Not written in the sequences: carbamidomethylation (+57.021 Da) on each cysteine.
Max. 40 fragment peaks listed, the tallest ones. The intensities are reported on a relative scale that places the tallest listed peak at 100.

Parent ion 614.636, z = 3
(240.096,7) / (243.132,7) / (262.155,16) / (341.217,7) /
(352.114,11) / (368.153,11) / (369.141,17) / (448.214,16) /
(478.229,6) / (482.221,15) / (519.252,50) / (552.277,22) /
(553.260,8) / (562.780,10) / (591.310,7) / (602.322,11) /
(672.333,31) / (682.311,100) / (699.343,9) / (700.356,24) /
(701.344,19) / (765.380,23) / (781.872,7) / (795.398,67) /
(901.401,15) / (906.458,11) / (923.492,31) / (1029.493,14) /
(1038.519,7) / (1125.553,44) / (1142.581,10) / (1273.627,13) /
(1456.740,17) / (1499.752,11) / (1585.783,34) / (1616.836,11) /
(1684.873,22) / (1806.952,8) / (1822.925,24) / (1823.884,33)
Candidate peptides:
- QQEIAFSDKLYAADSR (confident)
PTMs: none
Calculated monoisotopic mass: 1840.8955 Da
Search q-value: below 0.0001
Protein: Lysine/arginine/ornithine-binding periplasmic protein (argT, P09551)
Location: 100-115
Ion assignments: y4 448.214, y5 519.252, y6 682.311, y7 795.398, y8 923.492, y9 1038.519, y10 1125.553, y12(2+) 672.333, y13 1456.740, y14 1585.783, y8-17 906.458, b2-17 240.096, b3-18 368.153, b3-17 369.141, b4-17 482.221, b5-18 552.277, b5-17 553.260, b6-18 699.343, b8-18 901.401, b9-18 1029.493, b10-18 1142.581, b14-18(2+) 781.872, int EI 243.132, int FSDK 478.229

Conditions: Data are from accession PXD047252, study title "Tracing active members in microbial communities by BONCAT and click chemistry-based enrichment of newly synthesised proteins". Organisms in this study: Saccharomyces cerevisiae and Escherichia coli str. K-12 substr. W3110. The sample: extract: newly synthesised protein eluate (amino acid-blocked streptavidin beads). Digest: trypsin. Acquisition was done on Bruker Daltonics timsTOF series.